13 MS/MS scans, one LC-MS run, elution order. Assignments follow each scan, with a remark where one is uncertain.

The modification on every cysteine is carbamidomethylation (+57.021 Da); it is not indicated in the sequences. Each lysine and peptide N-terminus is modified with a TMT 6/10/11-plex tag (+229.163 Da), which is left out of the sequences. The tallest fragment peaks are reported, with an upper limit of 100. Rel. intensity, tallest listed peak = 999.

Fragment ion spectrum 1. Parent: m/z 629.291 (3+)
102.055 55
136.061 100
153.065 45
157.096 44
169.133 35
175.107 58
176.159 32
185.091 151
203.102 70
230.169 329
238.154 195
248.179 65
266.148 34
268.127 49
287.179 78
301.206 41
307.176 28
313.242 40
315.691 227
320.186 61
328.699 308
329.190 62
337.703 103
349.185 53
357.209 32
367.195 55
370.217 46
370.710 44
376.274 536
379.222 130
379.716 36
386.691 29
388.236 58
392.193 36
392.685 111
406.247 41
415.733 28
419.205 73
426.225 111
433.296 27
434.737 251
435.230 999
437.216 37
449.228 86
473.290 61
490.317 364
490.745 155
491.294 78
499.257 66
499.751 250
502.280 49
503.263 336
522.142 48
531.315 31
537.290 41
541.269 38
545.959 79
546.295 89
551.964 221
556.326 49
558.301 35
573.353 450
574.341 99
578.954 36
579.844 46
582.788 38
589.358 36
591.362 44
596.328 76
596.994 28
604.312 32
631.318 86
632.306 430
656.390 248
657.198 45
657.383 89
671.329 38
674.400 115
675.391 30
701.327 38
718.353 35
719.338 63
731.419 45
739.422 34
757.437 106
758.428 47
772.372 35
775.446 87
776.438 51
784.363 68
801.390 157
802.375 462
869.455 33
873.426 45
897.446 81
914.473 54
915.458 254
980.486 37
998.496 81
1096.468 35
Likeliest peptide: ASN[Deamidated]EST[Phospho]ITT[Phospho]TNK
Assignment confidence: 0.90
Other possibilities: none in contention
Assignments: 102.06 E immonium, 230.17 whole tag, 287.18 y3-H2O++, 301.21 b1, 337.70 y4-H3PO4++, 376.27 y1, 386.69 y4++, 388.24 b2, 437.22 y5++, 473.29 y2-NH3, 490.32 y2, 503.26 b3, 573.35 y3-H2O, 574.34 y3-NH3, 591.36 y3, 604.31 a4, 632.31 b4, 674.40 y4-H3PO4, 701.33 b5-H2O, 719.34 b5, 772.37 y4, 775.45 y5-H3PO4, 802.38 b6-H3PO4, 873.43 y5, 915.46 b7-H3PO4, 1096.47 b8-H2O

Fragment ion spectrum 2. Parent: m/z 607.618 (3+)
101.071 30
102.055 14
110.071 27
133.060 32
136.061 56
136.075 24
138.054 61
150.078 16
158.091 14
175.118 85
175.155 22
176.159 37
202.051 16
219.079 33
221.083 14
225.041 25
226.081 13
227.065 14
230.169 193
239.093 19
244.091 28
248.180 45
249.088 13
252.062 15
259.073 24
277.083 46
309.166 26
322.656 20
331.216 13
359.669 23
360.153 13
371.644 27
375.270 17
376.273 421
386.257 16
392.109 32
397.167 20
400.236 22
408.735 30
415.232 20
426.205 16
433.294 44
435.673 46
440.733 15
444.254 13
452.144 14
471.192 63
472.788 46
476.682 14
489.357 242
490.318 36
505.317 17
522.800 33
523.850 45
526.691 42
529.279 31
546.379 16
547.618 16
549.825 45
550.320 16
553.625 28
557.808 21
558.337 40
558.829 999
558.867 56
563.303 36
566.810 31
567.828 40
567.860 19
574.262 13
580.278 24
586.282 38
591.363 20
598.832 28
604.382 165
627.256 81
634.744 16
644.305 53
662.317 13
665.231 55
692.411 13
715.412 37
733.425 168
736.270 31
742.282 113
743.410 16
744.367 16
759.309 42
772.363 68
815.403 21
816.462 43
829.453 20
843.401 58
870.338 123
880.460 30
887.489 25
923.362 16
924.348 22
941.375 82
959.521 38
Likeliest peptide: S[Phospho]TEDQAM[Oxidation]EDIK
Assignment confidence: 0.90
Other possibilities: ST[Phospho]EDQAM[Oxidation]EDIK [0.10]
Localization is not certain.
Assignments, assuming the first: 101.07 Q immonium, 102.06 E immonium, 230.17 whole tag, 376.27 y1, 392.11 M[Oxidation]ED internal, 397.17 b1, 400.24 b2-H3PO4, 408.74 y5-CH4SO++, 440.73 y5++, 489.36 y2, 529.28 b3-H3PO4, 586.28 parent-CH4SO+++, 604.38 y3, 627.26 b3, 644.31 b4-H3PO4, 662.32 y9++, 715.41 y4-H2O, 733.43 y4, 742.28 b4, 772.36 b5-H3PO4, 816.46 y5-CH4SO, 843.40 b6-H3PO4, 870.34 b5, 880.46 y5, 923.36 b6-H2O, 924.35 b6-NH3, 941.38 b6

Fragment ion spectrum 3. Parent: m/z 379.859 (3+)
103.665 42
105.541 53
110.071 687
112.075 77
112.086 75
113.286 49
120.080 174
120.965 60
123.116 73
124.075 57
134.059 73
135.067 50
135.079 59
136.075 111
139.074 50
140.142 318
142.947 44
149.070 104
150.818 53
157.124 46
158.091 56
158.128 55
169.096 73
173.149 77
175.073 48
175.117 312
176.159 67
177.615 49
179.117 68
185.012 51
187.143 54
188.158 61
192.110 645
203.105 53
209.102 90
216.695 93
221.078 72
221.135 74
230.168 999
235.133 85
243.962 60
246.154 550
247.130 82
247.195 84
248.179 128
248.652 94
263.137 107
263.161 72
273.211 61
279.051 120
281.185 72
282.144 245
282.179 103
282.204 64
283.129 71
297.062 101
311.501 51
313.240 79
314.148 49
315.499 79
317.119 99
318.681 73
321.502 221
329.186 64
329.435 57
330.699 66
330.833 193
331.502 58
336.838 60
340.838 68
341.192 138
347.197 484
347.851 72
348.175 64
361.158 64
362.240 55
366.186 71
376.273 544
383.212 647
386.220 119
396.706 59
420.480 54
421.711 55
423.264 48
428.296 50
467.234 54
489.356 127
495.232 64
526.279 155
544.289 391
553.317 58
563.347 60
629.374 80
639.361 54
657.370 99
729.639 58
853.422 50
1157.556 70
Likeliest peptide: SST[Phospho]GLHAR
Assignment confidence: 0.45
Other possibilities: S[Phospho]STGLHAR [0.35]; SS[Phospho]TGLHAR [0.15]
Localization is not certain.
Assignments, assuming the first: 110.07 H immonium, 112.09 R-NH3 immonium, 158.09 y1-NH3, 175.12 y1, 192.11 y3++, 230.17 whole tag, 246.15 y2, 248.65 y4++, 318.68 y6-H3PO4++, 347.20 parent-H3PO4+++, 366.19 y3-NH3, 383.21 y3, 386.22 b2-H2O, 544.29 b4-H3PO4, 553.32 y5, 657.37 b5-H3PO4

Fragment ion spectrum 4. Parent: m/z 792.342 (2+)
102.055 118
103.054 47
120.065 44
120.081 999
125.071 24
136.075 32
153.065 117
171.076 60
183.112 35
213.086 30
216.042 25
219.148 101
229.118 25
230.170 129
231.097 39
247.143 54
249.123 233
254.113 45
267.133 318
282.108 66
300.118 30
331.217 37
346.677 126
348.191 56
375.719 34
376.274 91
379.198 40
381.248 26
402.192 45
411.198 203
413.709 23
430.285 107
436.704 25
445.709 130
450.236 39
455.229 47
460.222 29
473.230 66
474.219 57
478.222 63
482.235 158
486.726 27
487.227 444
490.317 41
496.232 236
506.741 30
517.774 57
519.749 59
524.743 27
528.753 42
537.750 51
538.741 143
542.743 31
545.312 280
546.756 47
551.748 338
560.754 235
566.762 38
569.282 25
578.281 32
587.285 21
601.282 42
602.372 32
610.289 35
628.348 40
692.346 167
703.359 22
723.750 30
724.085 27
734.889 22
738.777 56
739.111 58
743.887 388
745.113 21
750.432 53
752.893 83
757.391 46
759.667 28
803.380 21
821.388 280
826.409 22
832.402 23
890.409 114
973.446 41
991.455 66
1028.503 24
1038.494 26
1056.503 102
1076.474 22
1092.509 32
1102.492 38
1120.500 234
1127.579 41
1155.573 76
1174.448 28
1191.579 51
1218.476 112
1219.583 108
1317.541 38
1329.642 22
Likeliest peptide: TVDM[Oxidation]ES[Phospho]TEVFT
Assignment confidence: 0.90
Other possibilities: TVDM[Oxidation]EST[Phospho]EVFT [0.10]
Localization is not certain.
Assignments, assuming the first: 102.06 y1-H2O, 120.07 y1, 120.08 F immonium, 230.17 whole tag, 249.12 y2-H2O, 267.13 y2, 331.22 b1, 348.19 y3-H2O, 430.29 b2, 545.31 b3, 578.28 y5-H2O, 628.35 b4-CH4SO, 692.35 b4, 757.39 b5-CH4SO, 803.38 b5-H2O, 821.39 b5, 890.41 b6-H3PO4, 991.46 b7-H3PO4, 1120.50 b8-H3PO4, 1218.48 b8, 1317.54 b9

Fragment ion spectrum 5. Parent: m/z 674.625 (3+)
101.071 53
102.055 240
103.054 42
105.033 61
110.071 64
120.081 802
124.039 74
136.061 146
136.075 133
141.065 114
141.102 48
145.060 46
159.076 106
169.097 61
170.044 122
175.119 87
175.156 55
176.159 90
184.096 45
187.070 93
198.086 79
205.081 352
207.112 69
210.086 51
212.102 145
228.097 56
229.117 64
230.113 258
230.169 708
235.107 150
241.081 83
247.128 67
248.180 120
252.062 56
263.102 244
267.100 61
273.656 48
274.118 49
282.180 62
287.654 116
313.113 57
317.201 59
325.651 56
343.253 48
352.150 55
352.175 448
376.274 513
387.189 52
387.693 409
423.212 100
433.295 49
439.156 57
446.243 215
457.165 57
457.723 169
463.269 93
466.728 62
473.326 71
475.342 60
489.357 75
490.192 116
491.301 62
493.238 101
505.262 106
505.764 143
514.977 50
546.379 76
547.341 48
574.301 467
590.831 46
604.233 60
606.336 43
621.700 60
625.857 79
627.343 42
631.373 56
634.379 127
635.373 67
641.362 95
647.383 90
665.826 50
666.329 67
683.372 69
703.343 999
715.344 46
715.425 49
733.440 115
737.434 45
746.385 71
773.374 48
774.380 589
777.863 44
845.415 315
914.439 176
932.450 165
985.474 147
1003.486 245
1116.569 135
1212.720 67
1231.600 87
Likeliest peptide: SEQEAASALDNT[Phospho]GSFDA
Assignment confidence: 0.60
Other possibilities: SEQEAASALDNTGS[Phospho]FDA [0.40]
Localization is not certain.
Assignments, assuming the first: 101.07 Q immonium, 102.06 E immonium, 120.08 F immonium, 187.07 y2-H2O, 205.08 y2, 212.10 AAS-H2O internal, 230.11 AAS internal, 230.17 whole tag, 317.20 b1, 352.15 y3, 387.19 SALD internal, 446.24 b2, 574.30 b3, 703.34 b4, 746.39 a5, 774.38 b5, 845.42 b6, 914.44 b7-H2O, 932.45 b7, 985.47 b8-H2O, 1003.49 b8, 1116.57 b9, 1231.60 b10

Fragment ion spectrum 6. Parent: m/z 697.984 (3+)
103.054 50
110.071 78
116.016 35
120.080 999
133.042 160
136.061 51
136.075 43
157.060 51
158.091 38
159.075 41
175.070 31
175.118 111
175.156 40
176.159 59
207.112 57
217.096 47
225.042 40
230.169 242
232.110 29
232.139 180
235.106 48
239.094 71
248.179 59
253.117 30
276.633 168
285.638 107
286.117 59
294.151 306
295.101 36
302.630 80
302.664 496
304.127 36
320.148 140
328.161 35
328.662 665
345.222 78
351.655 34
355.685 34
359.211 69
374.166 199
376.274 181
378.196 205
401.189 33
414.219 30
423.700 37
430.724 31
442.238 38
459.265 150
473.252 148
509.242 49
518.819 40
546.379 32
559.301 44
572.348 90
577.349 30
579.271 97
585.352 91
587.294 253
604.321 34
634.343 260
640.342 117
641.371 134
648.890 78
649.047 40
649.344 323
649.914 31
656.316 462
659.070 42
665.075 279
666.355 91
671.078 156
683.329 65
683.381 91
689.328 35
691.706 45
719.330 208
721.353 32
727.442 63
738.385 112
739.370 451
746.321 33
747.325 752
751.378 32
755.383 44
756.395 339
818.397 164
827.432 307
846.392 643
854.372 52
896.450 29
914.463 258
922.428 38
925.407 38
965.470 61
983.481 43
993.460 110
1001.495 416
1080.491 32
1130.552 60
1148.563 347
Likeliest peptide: ENNCVFSS[Phospho]AN[Deamidated]SINIGR
Assignment confidence: 0.90
Other possibilities: none in contention
Assignments: 120.08 F immonium, 133.04 C(cam) immonium, 158.09 y1-NH3, 175.12 y1, 207.11 FS-CO internal, 217.10 FS-H2O internal, 230.17 whole tag, 232.14 y2, 235.11 FS internal, 345.22 y3, 359.21 b1, 414.22 y8-H2O++, 442.24 y4-NH3, 459.27 y4, 473.25 b2, 559.30 a3, 572.35 y5, 587.29 b3, 641.37 y6-H2O, 719.33 a4, 747.33 b4, 756.40 y7-H2O, 818.40 a5, 827.43 y8-H2O, 846.39 b5, 914.46 y9-H3PO4, 965.47 a6, 993.46 b6, 1001.50 y10-H3PO4, 1080.49 b7, 1148.56 y11-H3PO4

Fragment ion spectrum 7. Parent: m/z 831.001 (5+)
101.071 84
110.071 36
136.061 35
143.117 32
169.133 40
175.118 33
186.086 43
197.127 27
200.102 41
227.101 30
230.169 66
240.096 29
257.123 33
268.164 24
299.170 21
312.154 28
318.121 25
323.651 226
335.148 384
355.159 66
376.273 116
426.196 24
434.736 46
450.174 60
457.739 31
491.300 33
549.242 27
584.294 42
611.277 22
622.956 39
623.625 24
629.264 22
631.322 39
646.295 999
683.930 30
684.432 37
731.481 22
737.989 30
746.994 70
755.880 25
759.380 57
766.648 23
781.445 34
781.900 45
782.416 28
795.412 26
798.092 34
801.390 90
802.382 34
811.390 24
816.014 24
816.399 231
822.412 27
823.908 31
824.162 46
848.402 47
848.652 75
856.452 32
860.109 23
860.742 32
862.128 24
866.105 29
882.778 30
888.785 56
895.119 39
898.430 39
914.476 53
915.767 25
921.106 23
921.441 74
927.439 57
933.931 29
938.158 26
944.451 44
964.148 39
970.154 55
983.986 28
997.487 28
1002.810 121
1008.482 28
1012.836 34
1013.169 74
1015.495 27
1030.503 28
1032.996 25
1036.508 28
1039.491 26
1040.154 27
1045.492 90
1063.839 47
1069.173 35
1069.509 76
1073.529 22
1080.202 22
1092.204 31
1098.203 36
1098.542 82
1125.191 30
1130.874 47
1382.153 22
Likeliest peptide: ASNES[Phospho]TITTT[Phospho]NKVVGSAHYLSPEQAQGIPVDCR selected as M+2
Assignment confidence: 0.15
Other possibilities: ASNES[Phospho]TITT[Phospho]TNKVVGSAHYLSPEQAQGIPVDCR selected as M+2 [0.15]; ASNES[Phospho]TIT[Phospho]TTNKVVGSAHYLSPEQAQGIPVDCR selected as M+2 [0.15]; ASNES[Phospho]TITTTNKVVGSAHYLS[Phospho]PEQAQGIPVDCR selected as M+2 [0.15]; anything else [0.40]
Localization is not certain.
Assignments, assuming the first: 101.07 Q immonium, 110.07 H immonium, 169.13 PV-CO internal, 175.12 y1, 186.09 QG internal, 197.13 PV internal, 200.10 QA internal, 227.10 PE internal, 230.17 whole tag, 257.12 AQG internal, 268.16 GIP internal, 299.17 QGI internal, 312.15 PVD internal, 318.12 y2-NH3, 323.65 y5++, 335.15 y2, 355.16 PEQ internal, 426.20 PEQA internal, 450.17 y3, 549.24 y4, 611.28 PEQAQG internal, 629.26 y5-NH3, 631.32 b4, 646.30 y5, 759.38 y6, 801.39 b6-H3PO4, 816.40 y7, 860.74 b19+++, 898.43 b20+++, 914.48 b7-H3PO4, 927.44 b21+++, 933.93 b12++, 944.45 y8, 997.49 y9-H2O, 1002.81 b23+++, 1012.84 y25+++, 1013.17 y25+++ isotope, 1015.50 y9, 1033.00 b14++, 1045.49 b24+++, 1069.17 b25+++, 1069.51 b25+++ isotope, 1130.87 b27+++, 1382.15 b21-NH3++

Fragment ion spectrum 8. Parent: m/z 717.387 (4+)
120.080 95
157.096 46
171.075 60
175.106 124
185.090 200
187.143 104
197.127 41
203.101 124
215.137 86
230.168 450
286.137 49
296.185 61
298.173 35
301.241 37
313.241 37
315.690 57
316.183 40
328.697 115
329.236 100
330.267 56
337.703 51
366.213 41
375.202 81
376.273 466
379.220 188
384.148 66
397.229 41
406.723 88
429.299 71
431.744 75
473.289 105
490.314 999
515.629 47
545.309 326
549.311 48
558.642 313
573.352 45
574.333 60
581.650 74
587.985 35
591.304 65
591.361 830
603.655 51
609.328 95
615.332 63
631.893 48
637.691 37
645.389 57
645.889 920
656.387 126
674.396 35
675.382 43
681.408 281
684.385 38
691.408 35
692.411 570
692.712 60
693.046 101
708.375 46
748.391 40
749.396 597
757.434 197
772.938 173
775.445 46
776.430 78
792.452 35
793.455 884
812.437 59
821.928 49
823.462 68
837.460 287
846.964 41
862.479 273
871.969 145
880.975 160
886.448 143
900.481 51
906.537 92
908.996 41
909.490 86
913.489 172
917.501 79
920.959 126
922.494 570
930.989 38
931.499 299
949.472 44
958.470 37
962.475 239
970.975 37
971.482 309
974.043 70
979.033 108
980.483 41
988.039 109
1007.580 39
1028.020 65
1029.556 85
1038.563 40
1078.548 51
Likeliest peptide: VTDFGIAKAS[Phospho]NESTITTTNK selected as M+1
Assignment confidence: 0.99
Other possibilities: none in contention
Assignments: 120.08 F immonium, 175.11 TT-CO internal, 185.09 TT-H2O internal, 187.14 TI-CO internal, 197.13 TI-H2O internal, 203.10 TT internal, 215.14 TI internal, 230.17 whole tag, 296.19 y3++, 298.17 TIT-H2O internal, 301.24 a1, 316.18 TIT internal, 329.24 b1, 337.70 y4-H2O++, 376.27 y1, 397.23 y5++, 429.30 AK internal, 473.29 y2-NH3, 490.31 y2, 545.31 b3, 573.35 y3-H2O, 574.33 y3-NH3, 591.36 y3, 645.89 b8++, 674.40 y4-H2O, 675.38 y4-NH3, 681.41 b9++, 692.41 y4, 749.40 b5, 772.94 b11-H3PO4++, 775.45 y5-H2O, 776.43 y5-NH3, 793.46 y5, 821.93 b11++, 837.46 b12-H3PO4++, 862.48 b6, 880.98 b13-H3PO4++, 886.45 b12++, 906.54 y6, 920.96 b13-H2O++, 931.50 b14-H3PO4++, 971.48 b14-H2O++, 980.48 b14++, 988.04 b15-H3PO4++, 1007.58 y7, 1028.02 b15-H2O++, 1038.56 b16-H3PO4++, 1078.55 b16-H2O++

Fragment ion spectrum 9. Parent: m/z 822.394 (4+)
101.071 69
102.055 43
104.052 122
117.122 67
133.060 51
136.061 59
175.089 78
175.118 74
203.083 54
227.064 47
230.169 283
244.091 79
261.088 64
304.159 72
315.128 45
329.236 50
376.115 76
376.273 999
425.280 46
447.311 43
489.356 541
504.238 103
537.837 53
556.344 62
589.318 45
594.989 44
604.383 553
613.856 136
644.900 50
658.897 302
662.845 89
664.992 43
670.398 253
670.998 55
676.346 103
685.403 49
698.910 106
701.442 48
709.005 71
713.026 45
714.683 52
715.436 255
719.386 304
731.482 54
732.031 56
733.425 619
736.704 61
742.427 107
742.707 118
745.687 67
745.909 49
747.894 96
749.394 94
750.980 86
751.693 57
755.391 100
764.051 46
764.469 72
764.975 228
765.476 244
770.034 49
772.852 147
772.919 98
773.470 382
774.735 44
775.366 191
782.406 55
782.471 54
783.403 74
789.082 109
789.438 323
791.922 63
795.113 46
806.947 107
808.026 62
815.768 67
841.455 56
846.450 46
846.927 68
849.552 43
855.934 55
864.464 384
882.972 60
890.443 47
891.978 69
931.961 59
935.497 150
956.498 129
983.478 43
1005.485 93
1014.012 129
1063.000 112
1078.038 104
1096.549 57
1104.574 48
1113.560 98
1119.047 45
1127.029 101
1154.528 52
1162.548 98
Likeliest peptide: VNELS[Phospho]KDIGSES[Phospho]TEDQAMEDIK selected as M+1
Assignment confidence: 0.65
Other possibilities: VNELS[Phospho]KDIGS[Phospho]ESTEDQAMEDIK selected as M+1 [0.25]; VNELS[Phospho]KDIGSEST[Phospho]EDQAMEDIK selected as M+1 [0.10]
Localization is not certain.
Assignments, assuming the first: 101.07 Q immonium, 102.06 E immonium, 104.05 M immonium, 175.09 AM-CO internal, 203.08 AM internal, 230.17 whole tag, 244.09 NE internal, 261.09 ME internal, 315.13 DQA internal, 329.24 b1, 376.12 MED internal, 376.27 y1, 489.36 y2, 556.34 b6-H3PO4++, 604.38 y3, 613.86 b7-H3PO4++, 662.85 b7++, 670.40 b8-H3PO4++, 685.40 b4, 698.91 b9-H3PO4++, 719.39 b8++, 733.43 y4, 742.43 b10-H3PO4++, 747.89 b9++, 782.41 b10-H2O++, 806.95 b11-H3PO4++, 846.45 y5-H2O, 846.93 b11-H2O++, 855.93 b11++, 864.46 y5, 890.44 b12-H3PO4++, 935.50 y6, 1005.49 b14-H3PO4++, 1063.00 b15-H3PO4++, 1127.03 b16-H3PO4++, 1162.55 b17-H3PO4++

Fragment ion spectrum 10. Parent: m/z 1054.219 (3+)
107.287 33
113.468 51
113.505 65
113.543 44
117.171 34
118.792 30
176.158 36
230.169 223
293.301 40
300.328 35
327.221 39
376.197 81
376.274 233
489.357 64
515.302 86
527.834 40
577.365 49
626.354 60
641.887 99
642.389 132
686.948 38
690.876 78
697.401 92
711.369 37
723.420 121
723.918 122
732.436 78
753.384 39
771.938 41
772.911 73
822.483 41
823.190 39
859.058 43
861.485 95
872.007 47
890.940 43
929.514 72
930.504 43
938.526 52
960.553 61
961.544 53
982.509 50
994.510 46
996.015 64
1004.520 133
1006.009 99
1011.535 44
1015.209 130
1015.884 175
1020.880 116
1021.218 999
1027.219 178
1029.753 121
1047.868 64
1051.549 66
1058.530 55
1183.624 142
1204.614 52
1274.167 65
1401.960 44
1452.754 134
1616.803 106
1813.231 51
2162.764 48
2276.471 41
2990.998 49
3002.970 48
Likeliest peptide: GVEVT[Phospho]KVEYPVTDEDVENELK selected as M+1
Assignment confidence: 0.99
Other possibilities: none in contention
Assignments: 230.17 whole tag, 376.27 y1, 489.36 y2, 515.30 b3, 527.83 b6-H3PO4++, 577.37 b7-H3PO4++, 626.35 b7++, 641.89 b8-H3PO4++, 642.39 b8-H3PO4++ isotope, 690.88 b8++, 697.40 b5-H3PO4, 723.42 b9-H3PO4++, 723.92 b9-H3PO4++ isotope, 732.44 y4, 771.94 b10-H3PO4++, 861.49 y5, 872.01 b12-H3PO4++, 929.51 b13-H3PO4++, 960.55 y6, 1004.52 y15++, 1021.22 parent-H3PO4+++, 1047.87 parent-H2O+++, 1051.55 b15-H3PO4++, 1204.61 y8, 1274.17 y18-H3PO4++, 1616.80 y12

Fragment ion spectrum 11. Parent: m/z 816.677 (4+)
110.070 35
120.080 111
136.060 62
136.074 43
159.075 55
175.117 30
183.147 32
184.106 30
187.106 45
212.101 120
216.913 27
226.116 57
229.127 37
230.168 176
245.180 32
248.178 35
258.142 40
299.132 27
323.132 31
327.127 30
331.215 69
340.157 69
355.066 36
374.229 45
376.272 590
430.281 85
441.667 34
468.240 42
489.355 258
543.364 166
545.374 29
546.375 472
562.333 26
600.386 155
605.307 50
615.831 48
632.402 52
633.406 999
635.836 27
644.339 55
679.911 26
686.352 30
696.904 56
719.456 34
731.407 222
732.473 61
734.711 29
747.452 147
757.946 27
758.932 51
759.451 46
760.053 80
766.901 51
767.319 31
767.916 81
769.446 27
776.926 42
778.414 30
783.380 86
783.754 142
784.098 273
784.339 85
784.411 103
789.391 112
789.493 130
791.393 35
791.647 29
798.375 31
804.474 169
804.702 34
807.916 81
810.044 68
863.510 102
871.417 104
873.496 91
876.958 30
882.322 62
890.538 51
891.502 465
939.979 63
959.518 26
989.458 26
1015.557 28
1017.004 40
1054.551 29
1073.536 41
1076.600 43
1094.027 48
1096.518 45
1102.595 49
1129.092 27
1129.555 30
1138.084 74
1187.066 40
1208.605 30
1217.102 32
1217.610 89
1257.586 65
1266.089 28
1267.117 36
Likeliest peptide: TVIGFGSPNQGTAGVHGS[Phospho]PLGETGVSGLK selected as M+1
Assignment confidence: 0.95
Other possibilities: TVIGFGSPNQGT[Phospho]AGVHGSPLGETGVSGLK selected as M+1 [0.05]
Localization is not certain.
Assignments, assuming the first: 110.07 H immonium, 120.08 F immonium, 159.08 GT internal, 184.11 PN-CO internal, 187.11 VS internal, 212.10 PN internal, 230.17 whole tag, 245.18 y2++, 258.14 TGV internal, 299.13 SPN internal, 331.22 b1, 340.16 PNQ internal, 376.27 y1, 430.28 b2, 489.36 y2, 543.36 b3, 546.38 y3, 600.39 b4, 633.41 y4, 719.46 a5, 732.47 y5, 747.45 b5, 789.49 y6, 791.39 y22+++, 804.47 b6, 863.51 a7, 873.50 b7-H2O, 876.96 b16++, 890.54 y7, 891.50 b7, 939.98 b18-H3PO4++, 1017.00 y19++, 1076.60 y9, 1094.03 b20++, 1102.60 b9, 1138.08 b22-H3PO4++, 1187.07 b22++, 1217.10 b24-H3PO4++, 1217.61 b24-H3PO4++ isotope, 1257.59 b24-NH3++, 1266.09 b24++

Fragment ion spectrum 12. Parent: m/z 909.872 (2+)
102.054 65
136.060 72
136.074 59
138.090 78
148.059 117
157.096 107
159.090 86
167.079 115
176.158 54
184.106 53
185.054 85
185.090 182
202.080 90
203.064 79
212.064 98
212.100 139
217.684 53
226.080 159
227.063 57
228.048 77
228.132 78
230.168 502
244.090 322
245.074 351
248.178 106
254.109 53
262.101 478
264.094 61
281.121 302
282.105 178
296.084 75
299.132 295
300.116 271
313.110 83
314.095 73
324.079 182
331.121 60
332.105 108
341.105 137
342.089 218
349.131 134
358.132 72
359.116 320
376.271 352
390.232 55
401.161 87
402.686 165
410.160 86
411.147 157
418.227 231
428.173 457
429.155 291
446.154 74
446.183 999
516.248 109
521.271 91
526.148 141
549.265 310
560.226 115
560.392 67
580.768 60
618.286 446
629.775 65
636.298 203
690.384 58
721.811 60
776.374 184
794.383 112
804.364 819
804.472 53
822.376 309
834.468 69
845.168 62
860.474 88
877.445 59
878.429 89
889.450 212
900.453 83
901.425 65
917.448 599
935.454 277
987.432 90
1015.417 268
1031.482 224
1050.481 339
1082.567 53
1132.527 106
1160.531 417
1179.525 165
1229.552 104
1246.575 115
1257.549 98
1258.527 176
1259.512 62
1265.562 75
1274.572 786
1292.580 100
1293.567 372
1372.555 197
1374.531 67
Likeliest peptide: GMMS[Phospho]WINENPSNE selected as M+1
Assignment confidence: 0.99
Other possibilities: none in contention
Assignments: 102.05 E immonium, 148.06 y1, 157.10 PS-CO internal, 159.09 W immonium, 167.08 PS-H2O internal, 184.11 NP-CO internal, 185.09 PS internal, 202.08 SN internal, 212.10 NP internal, 228.13 IN internal, 230.17 whole tag, 244.09 y2-H2O, 245.07 y2-NH3, 262.10 y2, 281.12 NPS-H2O internal, 299.13 NPS internal, 331.12 y3-H2O, 332.11 y3-NH3, 349.13 y3, 358.13 NEN internal, 390.23 a2, 418.23 b2, 428.17 y4-H2O, 429.16 y4-NH3, 446.18 y4, 521.27 a3, 549.27 b3, 560.23 y5, 618.29 b4-H3PO4, 804.36 b5-H3PO4, 917.45 b6-H3PO4, 987.43 a6, 1015.42 b6, 1031.48 b7-H3PO4, 1160.53 b8-H3PO4, 1274.57 b9-H3PO4, 1372.56 b9

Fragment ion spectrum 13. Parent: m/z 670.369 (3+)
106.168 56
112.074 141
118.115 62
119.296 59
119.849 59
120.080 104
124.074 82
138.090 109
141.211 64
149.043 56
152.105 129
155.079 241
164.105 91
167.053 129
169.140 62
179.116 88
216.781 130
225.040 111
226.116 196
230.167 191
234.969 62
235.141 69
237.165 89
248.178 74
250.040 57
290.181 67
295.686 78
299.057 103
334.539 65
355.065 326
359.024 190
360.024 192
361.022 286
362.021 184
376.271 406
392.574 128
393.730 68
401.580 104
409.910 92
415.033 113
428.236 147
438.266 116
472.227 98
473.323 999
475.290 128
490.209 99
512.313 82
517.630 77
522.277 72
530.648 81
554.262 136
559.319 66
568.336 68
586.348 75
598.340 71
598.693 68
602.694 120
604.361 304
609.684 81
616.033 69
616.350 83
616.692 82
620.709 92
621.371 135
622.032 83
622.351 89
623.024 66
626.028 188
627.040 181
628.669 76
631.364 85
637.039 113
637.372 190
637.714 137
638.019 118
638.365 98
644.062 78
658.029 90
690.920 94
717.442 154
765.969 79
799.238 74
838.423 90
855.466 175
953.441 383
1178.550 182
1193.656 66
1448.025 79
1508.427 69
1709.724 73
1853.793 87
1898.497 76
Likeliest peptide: TLS[Phospho]GGLDPGALIMPK selected as M+1
Assignment confidence: 0.70
Other possibilities: T[Phospho]LSGGLDPGALIMPK selected as M+1 [0.20]
Localization is not certain.
Assignments, assuming the first: 226.12 PGA internal, 230.17 whole tag, 237.17 y2++, 376.27 y1, 473.32 y2, 586.35 y3-H2O, 604.36 y3, 637.37 parent-H3PO4+++, 717.44 y4, 838.42 b6, 855.47 b7-H3PO4, 953.44 b7, 1178.55 b10, 1193.66 b11-H3PO4

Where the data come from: The analysed material came from Clostridium acetobutylicum. Phosphoproteomic comparison of Clostridium acetobutylicum strains, including a histidine kinase (bfcK) disruptant that loses biofilm formation, grown in P2 medium. Cells were sampled at 12 h (exponential) and 36 h (solventogenesis) and analysed by TMT-labelled proteomics and phosphoproteomics. Experimental condition: medium: P2 fermentation medium. Digested with trypsin. Instrument used: Q Exactive. Fragmentation used: HCD.